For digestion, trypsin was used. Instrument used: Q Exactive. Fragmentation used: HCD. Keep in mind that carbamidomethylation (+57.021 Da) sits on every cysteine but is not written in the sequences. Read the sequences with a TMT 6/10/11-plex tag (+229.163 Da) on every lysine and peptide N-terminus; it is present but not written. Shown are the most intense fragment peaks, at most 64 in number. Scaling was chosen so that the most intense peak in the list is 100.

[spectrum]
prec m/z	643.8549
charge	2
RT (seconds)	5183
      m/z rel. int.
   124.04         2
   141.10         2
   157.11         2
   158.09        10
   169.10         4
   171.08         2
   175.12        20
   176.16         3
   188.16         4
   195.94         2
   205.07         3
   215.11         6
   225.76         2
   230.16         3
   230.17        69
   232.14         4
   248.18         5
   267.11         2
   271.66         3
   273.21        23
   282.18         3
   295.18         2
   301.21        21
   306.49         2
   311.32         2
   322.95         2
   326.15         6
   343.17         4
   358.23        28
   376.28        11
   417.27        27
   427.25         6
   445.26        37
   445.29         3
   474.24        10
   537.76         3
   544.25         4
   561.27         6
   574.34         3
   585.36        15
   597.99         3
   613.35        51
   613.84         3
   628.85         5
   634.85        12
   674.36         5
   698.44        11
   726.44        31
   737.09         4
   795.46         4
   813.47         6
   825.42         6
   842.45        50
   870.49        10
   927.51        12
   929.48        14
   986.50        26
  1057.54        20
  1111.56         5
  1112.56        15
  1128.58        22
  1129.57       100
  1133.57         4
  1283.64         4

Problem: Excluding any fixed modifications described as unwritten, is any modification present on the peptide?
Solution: No.

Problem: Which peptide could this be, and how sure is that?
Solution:
  AGSPALSGGQGR 0.99

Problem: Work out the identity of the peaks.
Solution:
mz,ion
141.10,internal PA-CO
157.11,y1-H2O+
158.09,y1-NH3+
169.10,internal PA
175.12,y1+
215.11,y2-NH3+
230.17,whole tag
232.14,y2+
273.21,a1+
282.18,internal PAL
301.21,b1+
343.17,y3-NH3+
358.23,b2+
417.27,a3+
427.25,b3-H2O+
445.26,b3+
474.24,y5+
544.25,y6-NH3+
561.27,y6+
585.36,a5+
613.35,b5+
634.85,parent-H2O++
674.36,y7+
698.44,a6+
726.44,b6+
795.46,b7-H2O+
813.47,b7+
825.42,y9-NH3+
842.45,y9+
870.49,b8+
927.51,b9+
929.48,y10+
986.50,y11+

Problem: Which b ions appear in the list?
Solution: b1, b2, b3, b5, b6, b7, b8 and b9.